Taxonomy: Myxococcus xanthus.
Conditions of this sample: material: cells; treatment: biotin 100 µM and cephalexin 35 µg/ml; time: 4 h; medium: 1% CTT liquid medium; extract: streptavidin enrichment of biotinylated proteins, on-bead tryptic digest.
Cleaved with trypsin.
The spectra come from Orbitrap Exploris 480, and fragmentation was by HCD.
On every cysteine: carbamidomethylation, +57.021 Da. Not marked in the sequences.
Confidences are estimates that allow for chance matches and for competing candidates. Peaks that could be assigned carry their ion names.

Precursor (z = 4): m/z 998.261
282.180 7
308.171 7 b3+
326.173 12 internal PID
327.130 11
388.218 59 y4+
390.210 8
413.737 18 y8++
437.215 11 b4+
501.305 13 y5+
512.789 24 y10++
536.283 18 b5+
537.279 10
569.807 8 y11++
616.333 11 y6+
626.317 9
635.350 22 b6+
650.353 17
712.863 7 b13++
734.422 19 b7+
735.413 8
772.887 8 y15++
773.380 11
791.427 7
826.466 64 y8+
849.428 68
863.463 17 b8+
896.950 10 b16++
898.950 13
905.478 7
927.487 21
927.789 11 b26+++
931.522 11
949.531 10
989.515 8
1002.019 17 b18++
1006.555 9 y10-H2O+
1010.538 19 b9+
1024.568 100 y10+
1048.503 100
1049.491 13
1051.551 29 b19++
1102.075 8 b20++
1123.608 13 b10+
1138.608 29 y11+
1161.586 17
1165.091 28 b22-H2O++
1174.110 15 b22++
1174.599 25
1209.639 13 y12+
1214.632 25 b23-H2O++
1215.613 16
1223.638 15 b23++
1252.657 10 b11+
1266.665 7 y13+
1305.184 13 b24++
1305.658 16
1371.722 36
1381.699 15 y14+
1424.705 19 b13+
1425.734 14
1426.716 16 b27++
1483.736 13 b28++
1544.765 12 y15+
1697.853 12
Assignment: IGHEVVVEFLEGDPDRPIVTGSVYN[Deamidated]GANPTPIDLPGSK
Est. probability: 98%
Not ruled out: none found
Mods: deamidation on N25 | Formula: C178H277N45O59 | Theoretical neutral mass: 3989.0058 Da | Intensity explained: 62% | Protein: Rhs element Vgr family protein (MXAN_4800, Q1D312) | Location: 438-475 | Measured neutral mass: 3989.015 Da | Stretches of unproven order: I1-H3, G12-D13, P14-R16, P17-I18, G21-S22, P29-T30, P31-I32, P35-K38